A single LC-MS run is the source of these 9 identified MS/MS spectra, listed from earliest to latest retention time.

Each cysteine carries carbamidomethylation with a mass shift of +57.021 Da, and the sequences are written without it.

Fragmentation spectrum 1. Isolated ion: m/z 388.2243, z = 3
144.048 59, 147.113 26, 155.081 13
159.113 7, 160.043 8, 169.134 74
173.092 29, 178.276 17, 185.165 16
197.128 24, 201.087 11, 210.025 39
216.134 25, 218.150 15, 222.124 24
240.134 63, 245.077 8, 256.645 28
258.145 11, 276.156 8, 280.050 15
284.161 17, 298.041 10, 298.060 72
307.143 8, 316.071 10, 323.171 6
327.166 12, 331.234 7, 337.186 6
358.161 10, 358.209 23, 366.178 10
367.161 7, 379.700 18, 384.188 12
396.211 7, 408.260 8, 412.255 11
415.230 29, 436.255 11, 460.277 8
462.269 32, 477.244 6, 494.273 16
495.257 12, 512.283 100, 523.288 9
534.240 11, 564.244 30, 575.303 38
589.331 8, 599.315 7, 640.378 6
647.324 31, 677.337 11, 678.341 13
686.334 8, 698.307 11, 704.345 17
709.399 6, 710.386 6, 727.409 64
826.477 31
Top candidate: [Gln->pyro-Glu]-QKPVSKPGPNK [confident, 99%]
Mass error: +0.4 ppm; Backbone bonds with an ion: 8 of 10; Taxon: Homo sapiens
Annotated peaks:
y5	512.283
y7	727.409
b2	240.134
y9^2	462.269
y8	826.477
y4	415.230
y5^2	256.645
y1	147.113
b2-18	222.124
y3	358.209
int PVS	284.161
y5-17	495.257
b4	436.255
int KPVS	412.255
int PGPN	366.178
b5	523.288
a4	408.260
y6	640.378
b3	337.186
y7-18	709.399
y7-17	710.386

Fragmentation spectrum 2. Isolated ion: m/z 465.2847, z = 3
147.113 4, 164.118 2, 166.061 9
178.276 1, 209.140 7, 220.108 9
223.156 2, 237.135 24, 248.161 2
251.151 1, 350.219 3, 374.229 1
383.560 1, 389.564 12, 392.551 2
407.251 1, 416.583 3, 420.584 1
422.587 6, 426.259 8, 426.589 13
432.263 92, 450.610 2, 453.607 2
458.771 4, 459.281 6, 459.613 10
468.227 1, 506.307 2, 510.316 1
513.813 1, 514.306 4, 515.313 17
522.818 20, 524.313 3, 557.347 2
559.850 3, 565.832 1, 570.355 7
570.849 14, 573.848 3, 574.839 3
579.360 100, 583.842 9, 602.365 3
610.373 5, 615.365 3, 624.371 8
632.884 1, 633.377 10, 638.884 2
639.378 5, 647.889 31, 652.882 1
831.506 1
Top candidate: VHIGRLTRNVTK [confident, 99%]
Mass error: +0.6 ppm; Backbone bonds with an ion: 7 of 11; Taxon: Homo sapiens
Annotated peaks:
y10^2	579.360
y11^3	432.263
y11^2	647.889
b2	237.135
y9^2	522.818
b9-18^2	515.313
y10-17^2	570.849
prec-17^3	459.613
b11^2	624.371
y10-18^2	570.355
a2	209.140
prec-18^3	459.281
y11-17^2	639.378
y9-17^2	514.306
y1	147.113
b11-18^2	615.365
b9^2	524.313
b10^2	573.848
b3	350.219
y11-18^2	638.884
int HI-28	223.156
y2	248.161
y9-18^2	513.813
y7	831.506
int HI	251.151
y7-18^2	407.251

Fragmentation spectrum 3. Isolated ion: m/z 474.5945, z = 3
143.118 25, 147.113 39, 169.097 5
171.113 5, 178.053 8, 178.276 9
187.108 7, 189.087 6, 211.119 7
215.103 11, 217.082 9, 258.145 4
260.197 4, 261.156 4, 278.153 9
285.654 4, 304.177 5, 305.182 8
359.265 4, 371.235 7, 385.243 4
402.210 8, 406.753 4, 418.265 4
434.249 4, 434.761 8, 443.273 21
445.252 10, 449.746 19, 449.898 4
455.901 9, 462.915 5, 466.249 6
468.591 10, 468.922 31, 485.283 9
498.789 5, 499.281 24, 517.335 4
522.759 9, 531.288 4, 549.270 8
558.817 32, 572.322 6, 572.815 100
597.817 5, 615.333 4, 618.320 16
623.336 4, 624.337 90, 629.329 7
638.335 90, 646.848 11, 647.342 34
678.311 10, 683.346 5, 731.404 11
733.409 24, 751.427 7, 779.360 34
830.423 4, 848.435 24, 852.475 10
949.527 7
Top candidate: ARSSAPTARVFMK [confident, 99%]
Mass error: +0.5 ppm; Backbone bonds with an ion: 9 of 12
Annotated peaks:
b11^2	572.815
b12^2	638.335
y1	147.113
prec-17^3	468.922
b10^2	499.281
b9^2	449.746
prec-18^3	468.591
y7	852.475
y2	278.153
b4	402.210
b2-17	211.119
y6	751.427
y8	949.527
b12-18^2	629.329
y11^2	597.817
int AP	169.097
b6^2	285.654

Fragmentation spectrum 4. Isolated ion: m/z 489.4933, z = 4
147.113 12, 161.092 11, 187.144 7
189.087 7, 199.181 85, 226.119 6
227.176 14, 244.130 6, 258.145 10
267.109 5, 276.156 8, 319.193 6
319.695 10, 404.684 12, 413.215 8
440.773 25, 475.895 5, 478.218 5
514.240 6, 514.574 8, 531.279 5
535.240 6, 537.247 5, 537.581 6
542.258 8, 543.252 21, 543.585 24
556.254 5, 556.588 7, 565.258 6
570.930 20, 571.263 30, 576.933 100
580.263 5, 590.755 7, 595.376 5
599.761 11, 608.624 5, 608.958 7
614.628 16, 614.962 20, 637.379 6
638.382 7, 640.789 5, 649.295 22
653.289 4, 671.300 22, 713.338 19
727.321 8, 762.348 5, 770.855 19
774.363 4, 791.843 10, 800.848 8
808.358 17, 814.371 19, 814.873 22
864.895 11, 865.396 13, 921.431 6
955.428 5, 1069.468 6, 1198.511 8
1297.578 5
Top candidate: LITSDKVENFHEEHEK [confident, 99%]
Mass error: +0.4 ppm; Backbone bonds with an ion: 15 of 15; Taxon: Homo sapiens
Annotated peaks:
y14^3	576.933
a2	199.181
y13^3+i	543.585
y13^2+i	814.873
y5	671.300
y10^2	649.295
y13^3	543.252
y15^3+i	614.962
y12^2	770.855
y13^2	814.371
y11^2	713.338
y6	808.358
y15^3	614.628
b2	227.176
y14^2+i	865.396
y6^2	404.684
y1	147.113
y14^2	864.895
y9^2	599.761
int TS-28	161.092
y2-18	258.145
y2	276.156
y9	1198.511
y3	413.215
y12^3+i	514.574
y4	542.258
int TS	189.087
y9-18^2	590.755
y12^3	514.240
y8	1069.468
y8^2	535.240
int DK	244.130
y15^2	921.431
y12-17^2	762.348
y7	955.428
y10	1297.578
int HE	267.109
y11^3	475.895
y7^2	478.218
y5-18	653.289

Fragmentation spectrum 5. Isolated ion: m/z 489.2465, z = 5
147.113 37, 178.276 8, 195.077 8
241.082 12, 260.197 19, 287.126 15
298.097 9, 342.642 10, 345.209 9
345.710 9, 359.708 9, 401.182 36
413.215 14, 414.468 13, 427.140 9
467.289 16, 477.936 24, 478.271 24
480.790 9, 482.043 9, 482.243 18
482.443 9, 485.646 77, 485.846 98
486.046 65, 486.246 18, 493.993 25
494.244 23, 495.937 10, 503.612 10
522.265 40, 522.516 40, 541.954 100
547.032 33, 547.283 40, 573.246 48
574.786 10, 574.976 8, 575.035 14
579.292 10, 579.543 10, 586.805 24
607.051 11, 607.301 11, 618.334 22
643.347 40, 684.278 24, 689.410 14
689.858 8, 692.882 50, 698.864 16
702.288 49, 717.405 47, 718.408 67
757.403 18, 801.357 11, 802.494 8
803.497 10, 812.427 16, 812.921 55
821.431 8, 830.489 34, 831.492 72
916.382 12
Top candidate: QEVLSLRRENSTLDVECHEK [probable, 90%]
Mass error: -0.3 ppm; Backbone bonds with an ion: 6 of 19; Taxon: Homo sapiens
Annotated peaks:
prec-17^5	485.846
prec-18^5	485.646
prec-17^5+i	486.046
b14-17^2	812.921
y5	702.288
y4	573.246
y1	147.113
y6^2	401.182
y5-18	684.278
prec-17^5+2i	486.246
b14-18^2	812.427
b12-17^2	698.864
y4^2	287.126
y3	413.215
y7	916.382
b2-17	241.082
y6	801.357
y5-18^2	342.642
int ECH	427.140
b14^2	821.431

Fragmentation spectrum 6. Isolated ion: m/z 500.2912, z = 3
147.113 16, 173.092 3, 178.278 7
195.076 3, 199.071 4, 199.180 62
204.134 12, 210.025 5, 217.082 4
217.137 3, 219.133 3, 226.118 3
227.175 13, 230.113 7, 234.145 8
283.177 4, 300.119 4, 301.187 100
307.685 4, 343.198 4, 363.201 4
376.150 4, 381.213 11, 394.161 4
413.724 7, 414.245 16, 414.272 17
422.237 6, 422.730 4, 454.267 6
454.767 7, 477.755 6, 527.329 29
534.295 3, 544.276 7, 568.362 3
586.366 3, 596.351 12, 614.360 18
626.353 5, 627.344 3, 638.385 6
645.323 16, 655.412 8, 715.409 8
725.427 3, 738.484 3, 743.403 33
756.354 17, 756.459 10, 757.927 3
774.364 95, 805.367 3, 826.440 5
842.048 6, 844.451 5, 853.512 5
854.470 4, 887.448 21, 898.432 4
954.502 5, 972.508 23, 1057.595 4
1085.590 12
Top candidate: RSLGLSETQIIPGK [confident, 99%]
Mass error: +0.2 ppm; Backbone bonds with an ion: 10 of 13; Taxon: Homo sapiens
Annotated peaks:
y3	301.187
b7	743.403
b5	527.329
b9	972.508
b6	614.360
y4	414.272
b4	414.245
y1	147.113
b6-18	596.351
y2	204.134
b10	1085.590
y7	756.459
a7	715.409
y6	655.412
int TQ	230.113
b8-18^2	413.724
b9-18^2	477.755
y6-17	638.385
b8	844.451
b8-18	826.440
b9-18	954.502
int SE-18	199.071
b8^2	422.730
b7-18^2	363.201
int SE	217.082
int TQI	343.198
b6^2	307.685
y3-18	283.177
a10	1057.595
a6	586.366
b10-18^2	534.295
Probable second peptide in the scan: LIETYFSK, 2+, precursor 500.77. Ions: b2 227.175, y2 234.145, y3 381.213, y4 544.276, y5 645.323, y6 774.364, y7 887.448

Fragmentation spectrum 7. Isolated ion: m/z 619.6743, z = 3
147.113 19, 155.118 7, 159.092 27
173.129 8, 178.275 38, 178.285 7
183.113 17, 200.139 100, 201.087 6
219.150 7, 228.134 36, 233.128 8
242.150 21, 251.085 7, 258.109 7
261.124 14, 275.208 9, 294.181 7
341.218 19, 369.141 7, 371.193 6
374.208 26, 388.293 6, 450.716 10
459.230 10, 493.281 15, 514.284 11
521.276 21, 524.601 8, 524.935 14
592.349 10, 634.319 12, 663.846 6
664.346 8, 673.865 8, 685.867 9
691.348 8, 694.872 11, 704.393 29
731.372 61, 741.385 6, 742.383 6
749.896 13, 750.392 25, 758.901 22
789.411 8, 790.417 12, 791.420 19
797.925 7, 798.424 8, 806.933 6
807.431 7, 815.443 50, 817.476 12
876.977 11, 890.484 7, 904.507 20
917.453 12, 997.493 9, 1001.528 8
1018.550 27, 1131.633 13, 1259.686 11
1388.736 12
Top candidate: NLLQEQLNSLSNDIKK [confident, 99%]
Mass error: +0.4 ppm; Backbone bonds with an ion: 12 of 15; Taxon: Homo sapiens
Annotated peaks:
a2	200.139
y14^2	815.443
b2	228.134
y6	704.393
y9	1018.550
y13-17^2	750.392
y13^2	758.901
int LQ	242.150
y8	904.507
y1	147.113
b3	341.218
y10	1131.633
y13-18^2	749.896
y7	817.476
y12	1388.736
y11	1259.686
y12^2	694.872
y12-18^2	685.867
y2	275.208
y9-17	1001.528
int QE	258.109
y14-17^2+i	807.431
y14-17^2	806.933
y3	388.293
int LQE	371.193

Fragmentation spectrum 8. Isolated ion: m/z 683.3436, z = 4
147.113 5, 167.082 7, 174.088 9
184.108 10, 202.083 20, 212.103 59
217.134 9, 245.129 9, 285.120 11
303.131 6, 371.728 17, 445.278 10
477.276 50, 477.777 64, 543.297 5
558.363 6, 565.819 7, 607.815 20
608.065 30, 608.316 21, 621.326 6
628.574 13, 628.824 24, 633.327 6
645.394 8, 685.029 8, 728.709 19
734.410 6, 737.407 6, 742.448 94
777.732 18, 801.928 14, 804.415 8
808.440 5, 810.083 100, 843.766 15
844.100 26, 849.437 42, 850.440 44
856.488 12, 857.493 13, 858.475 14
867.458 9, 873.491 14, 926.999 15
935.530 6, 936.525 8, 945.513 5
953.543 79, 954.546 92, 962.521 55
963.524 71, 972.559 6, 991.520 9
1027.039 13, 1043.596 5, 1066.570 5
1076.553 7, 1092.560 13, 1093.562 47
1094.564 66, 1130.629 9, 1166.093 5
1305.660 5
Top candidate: NSTPFMAEHLEETLSAVTNNRQLK [confident, 99%]
Mass error: +0.4 ppm; Backbone bonds with an ion: 15 of 23; Taxon: Homo sapiens
Annotated peaks:
y21^3	810.083
y8-18	954.546
y8-18^2	477.777
y21^4+i	608.065
y22^3+i	844.100
y21^4+2i	608.316
b2	202.083
y21^4	607.815
y19^3	728.709
y20^3	777.732
y16^2	926.999
y22^3	843.766
y14^2	801.928
y7	873.491
y15^2	858.475
y18^2	1027.039
y19^2	1092.560
b3-18	285.120
y10	1130.629
y17^2	991.520
a2	174.088
y18^3	685.029
y10^2	565.819
y8	972.559
y13^2	737.407
b3	303.131
y1	147.113
y9	1043.596
y20^2	1166.093
Probable second peptide in the scan: KLESYLDLMPNPSLAQVK, 3+, precursor 682.70. Ions: y4 445.278, y5 558.363, b5 621.326, y6 645.394, b6 734.410, y7 742.448, b7 849.437, y8 856.488, y9 953.543, b8 962.521, b9 1093.562

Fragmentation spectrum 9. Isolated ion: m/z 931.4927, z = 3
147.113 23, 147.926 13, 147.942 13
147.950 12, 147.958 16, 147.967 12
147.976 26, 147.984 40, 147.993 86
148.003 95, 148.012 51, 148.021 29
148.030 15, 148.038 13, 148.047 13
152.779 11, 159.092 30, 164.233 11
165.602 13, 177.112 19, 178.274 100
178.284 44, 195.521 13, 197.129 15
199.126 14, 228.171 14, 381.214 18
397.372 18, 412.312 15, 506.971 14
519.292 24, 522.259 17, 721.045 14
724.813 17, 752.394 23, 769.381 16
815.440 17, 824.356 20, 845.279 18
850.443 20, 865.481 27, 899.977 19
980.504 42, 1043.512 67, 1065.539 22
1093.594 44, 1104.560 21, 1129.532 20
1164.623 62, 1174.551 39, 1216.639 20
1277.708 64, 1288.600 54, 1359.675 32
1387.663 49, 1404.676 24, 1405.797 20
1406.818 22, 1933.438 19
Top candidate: [Gln->pyro-Glu]-QLREYQELMNVKLALDIEIATYR [probable, 90%]
Mass error: -0.6 ppm; Backbone bonds with an ion: 10 of 22
Annotated peaks:
b8	1043.512
y11	1277.708
y10	1164.623
b10	1288.600
b11	1387.663
y9	1093.594
y8	980.504
b9	1174.551
a11	1359.675
y7	865.481
y6	752.394
b14^2	850.443
y12	1405.797
b8^2	522.259
a2	197.129

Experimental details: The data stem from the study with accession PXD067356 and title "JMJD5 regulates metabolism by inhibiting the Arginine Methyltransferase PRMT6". Species listed for the study: Homo sapiens and Mus musculus. Protein digestion was performed with trypsin. Precursors were fragmented using HCD; instrument: Orbitrap Fusion Lumos.